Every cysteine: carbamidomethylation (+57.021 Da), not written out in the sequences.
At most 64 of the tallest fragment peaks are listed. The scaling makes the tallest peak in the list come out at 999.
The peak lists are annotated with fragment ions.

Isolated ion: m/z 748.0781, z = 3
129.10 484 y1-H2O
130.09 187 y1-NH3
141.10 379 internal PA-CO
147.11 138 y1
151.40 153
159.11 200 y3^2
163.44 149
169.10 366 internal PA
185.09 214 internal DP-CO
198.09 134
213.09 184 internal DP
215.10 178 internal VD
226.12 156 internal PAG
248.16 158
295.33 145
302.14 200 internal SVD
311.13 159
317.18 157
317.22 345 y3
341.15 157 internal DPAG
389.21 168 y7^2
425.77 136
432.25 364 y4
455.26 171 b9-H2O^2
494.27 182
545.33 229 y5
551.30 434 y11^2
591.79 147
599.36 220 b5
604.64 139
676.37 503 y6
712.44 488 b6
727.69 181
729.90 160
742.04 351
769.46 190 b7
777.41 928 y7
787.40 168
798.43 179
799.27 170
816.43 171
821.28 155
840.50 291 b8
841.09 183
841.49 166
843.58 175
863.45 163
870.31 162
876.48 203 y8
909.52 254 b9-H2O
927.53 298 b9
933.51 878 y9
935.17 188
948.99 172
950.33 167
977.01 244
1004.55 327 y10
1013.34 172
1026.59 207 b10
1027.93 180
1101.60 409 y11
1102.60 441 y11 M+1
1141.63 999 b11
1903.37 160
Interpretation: KLN[Ammonia-loss]LFIGASVDPAGVTMIDAVK
ID confidence: 0.70

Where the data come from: Cleavage enzyme: trypsin. Instrument and fragmentation method: Orbitrap Exploris 480, HCD.